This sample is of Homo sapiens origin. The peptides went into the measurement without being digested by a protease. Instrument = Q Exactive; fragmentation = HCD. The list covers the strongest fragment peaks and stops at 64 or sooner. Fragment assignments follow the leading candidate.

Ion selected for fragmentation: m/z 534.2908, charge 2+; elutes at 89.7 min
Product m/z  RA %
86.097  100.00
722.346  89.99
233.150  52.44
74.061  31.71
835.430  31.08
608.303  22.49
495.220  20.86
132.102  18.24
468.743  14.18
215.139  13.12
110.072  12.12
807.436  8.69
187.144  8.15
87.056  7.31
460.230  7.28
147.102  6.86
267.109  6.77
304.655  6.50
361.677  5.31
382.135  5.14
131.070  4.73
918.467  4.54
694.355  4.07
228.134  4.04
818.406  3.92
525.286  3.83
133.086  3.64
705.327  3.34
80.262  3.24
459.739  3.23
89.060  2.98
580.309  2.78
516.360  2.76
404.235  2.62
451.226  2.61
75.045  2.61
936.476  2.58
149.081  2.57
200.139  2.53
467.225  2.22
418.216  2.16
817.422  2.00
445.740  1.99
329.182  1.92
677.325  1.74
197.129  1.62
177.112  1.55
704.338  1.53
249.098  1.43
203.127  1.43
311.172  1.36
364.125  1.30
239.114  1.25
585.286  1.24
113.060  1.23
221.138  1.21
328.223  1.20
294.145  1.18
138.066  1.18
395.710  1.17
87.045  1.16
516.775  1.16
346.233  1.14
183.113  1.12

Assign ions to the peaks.
132.10 y1, 233.15 y2, 346.23 y3, 267.11 b2, 382.14 b3, 495.22 b4, 608.30 b5, 304.66 b5^2+, 722.35 b6, 361.68 b6^2+, 835.43 b7, 418.22 b7^2+, 936.48 b8, 468.74 b8^2+, 215.14 y2-H2O, 328.22 y3-H2O, 249.10 b2-H2O, 364.13 b3-H2O, 704.34 b6-H2O, 817.42 b7-H2O, 818.41 b7-NH3, 918.47 b8-H2O, 459.74 b8-H2O^2+, 460.23 b8-NH3^2+, 239.11 a2, 467.23 a4, 580.31 a5, 694.36 a6, 807.44 a7, 525.29 precursor-H2O^2+, 200.14 int LN-CO, 228.13 int LN, 311.17 int NIT-H2O, 329.18 int NIT, 74.06 imm(T), 86.10 imm(L/I), 87.06 imm(N), 110.07 imm(H)

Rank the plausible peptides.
{"HEDLLNITL": "confident, 99%"}

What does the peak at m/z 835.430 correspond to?
m/z 835.430: b7, the first 7 residues (HEDLLNI), charge 1+.

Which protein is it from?
Kinesin-associated protein 3 (KIFAP3, Q92845), residues 357 to 365.

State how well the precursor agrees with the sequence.
Referenced to the computed m/z of 534.2902, the error is +1.1 ppm.

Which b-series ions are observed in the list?
b2, b3, b4, b5, b6, b7 and b8.